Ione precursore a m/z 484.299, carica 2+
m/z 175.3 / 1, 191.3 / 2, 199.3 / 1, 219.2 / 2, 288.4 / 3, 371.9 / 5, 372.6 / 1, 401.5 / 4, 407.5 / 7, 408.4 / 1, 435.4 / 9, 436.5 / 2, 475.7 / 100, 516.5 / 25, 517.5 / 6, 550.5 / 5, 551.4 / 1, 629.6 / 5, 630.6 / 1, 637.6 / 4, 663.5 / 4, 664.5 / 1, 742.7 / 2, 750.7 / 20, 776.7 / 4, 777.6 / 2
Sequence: QPLIDLLR, secure, 99%
Mods: none; Chemical formula: C44H78N12O12; Theoretical neutral mass: 966.5862 Da; Bonds covered: 6 of 7; Order not fixed by the main ion series: Q1-P2
Fragment matches:
precursor-H2O(2+): 475.7
y4: 516.5
b4-NH3: 435.4
y4 iso1: 517.5
y6(2+): 371.9
y5: 629.6
b5-NH3: 550.5
y3: 401.5
b6-NH3: 663.5
b7-NH3: 776.7
y2: 288.4
y6: 742.7
b4-NH3 iso1: 436.5
b7-NH3 iso1: 777.6
y5 iso1: 630.6
b6-NH3 iso1: 664.5
y1: 175.3
b5-NH3 iso1: 551.4

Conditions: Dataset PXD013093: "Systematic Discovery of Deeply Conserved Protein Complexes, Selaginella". Sample organism: Selaginella moellendorffii. Experimental condition: run type: fraction series; material: green tissue; extract: native protein extract, size exclusion chromatography; fraction: SEC fraction 23. Protease: trypsin. What were the spectra measured on? Orbitrap Fusion Lumos. The fragment scans are low resolution (about ±0.5 m/z).